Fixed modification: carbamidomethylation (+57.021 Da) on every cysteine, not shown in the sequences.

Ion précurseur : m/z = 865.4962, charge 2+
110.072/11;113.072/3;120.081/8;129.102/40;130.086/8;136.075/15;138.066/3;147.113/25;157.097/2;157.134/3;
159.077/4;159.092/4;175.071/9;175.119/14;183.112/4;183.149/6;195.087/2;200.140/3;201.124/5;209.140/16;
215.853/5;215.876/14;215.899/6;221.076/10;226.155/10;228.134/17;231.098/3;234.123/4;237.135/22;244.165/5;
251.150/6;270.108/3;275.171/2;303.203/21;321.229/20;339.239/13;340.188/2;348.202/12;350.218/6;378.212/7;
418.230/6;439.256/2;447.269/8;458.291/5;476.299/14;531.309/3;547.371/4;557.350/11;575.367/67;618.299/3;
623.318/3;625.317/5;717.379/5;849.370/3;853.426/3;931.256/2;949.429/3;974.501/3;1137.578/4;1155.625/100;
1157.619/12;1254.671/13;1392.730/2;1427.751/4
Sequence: KPIHVPIEVGEIN(+0.98)GVK
Conf.: confident
Formula: C79H132N20O23 | Theoretical neutral mass: 1728.9774 Da | Explained intensity: 67% | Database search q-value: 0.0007 | From protein: Peptidase M16C associated domain-containing protein (LOC100836872, I1IEX5) | Location: 636-651 | Order taken from the database: K1-P2, P6-V9, G10-E11, G14-V15
Marked peaks:
110.07  immonium H
129.10  y1-H2O
130.09  y1-NH3
147.11  y1
157.10  internal VG
209.14  internal HV-CO
226.16  b2
237.14  internal HV
251.15  internal IH
303.20  y3
321.23  b3-H2O
339.24  b3
340.19  internal PIE
348.20  internal PIH
350.22  internal IHV
418.23  y4
439.26  internal VPIE
447.27  internal PIHV
458.29  b4-H2O
476.30  b4
531.31  y5
547.37  a5
557.35  b5-H2O
575.37  b5
625.32  internal PIEVGE
717.38  y7
1155.63  y11

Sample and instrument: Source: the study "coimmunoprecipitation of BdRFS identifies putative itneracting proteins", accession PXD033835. The material is from Brachypodium distachyon. Digestion protease: trypsin. The experiment used Q Exactive HF as its mass spectrometer. The software merged each recognised isotope cluster into one peak at charge 1.